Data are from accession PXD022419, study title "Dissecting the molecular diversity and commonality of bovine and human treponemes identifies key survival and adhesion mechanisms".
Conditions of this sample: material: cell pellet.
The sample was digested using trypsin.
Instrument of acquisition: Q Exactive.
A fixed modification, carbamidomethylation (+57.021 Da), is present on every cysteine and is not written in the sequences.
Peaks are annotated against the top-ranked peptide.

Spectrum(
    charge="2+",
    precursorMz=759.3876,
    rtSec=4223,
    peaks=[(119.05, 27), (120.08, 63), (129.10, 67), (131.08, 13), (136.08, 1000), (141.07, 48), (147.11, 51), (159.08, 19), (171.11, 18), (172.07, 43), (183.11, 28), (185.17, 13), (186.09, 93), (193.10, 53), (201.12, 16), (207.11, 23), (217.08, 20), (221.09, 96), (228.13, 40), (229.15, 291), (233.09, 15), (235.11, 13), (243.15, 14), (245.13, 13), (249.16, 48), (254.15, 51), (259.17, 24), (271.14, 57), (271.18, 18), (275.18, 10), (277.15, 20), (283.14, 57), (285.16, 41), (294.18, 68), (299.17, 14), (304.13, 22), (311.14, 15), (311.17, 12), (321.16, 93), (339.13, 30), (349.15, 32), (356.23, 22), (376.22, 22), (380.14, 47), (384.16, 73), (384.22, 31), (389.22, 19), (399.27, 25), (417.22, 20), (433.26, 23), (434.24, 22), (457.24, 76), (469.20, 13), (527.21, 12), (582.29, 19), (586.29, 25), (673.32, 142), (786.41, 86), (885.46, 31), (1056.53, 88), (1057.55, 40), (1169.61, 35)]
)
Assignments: 147.11 is y1; 294.18 is y2; 457.24 is y3; 586.29 is y4; 673.32 is y5; 786.41 is y6; 885.46 is y7; 1056.53 is y9; 1169.61 is y10; 186.09 is b3; 349.15 is b4; 129.10 is y1-H2O; 277.15 is y2-NH3; 434.24 is y7-H2O^2+; 321.16 is a4; 171.11 is internal LG; 172.07 is internal GN; 183.11 is internal IS-H2O; 201.12 is internal IS; 207.11 is internal AY-CO; 217.08 is internal SE; 235.11 is internal AY; 271.14 is internal GNV; 283.14 is internal YF-CO; 285.16 is internal LGN; 311.14 is internal YF; 380.14 is internal SEY; 384.22 is internal LGNV; 527.21 is internal SEYF; 120.08 is imm F; 136.08 is imm Y
Sequences that fit:
#1 GGAYLGNVISEYFK - confident, 99%
PTMs: none | Calculated mass: 1516.7562 Da | Mass error: +2.9 ppm | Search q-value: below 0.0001 | Measured neutral mass: 1516.761 Da | Order not shown by the fragments: G1-A3, G6-N7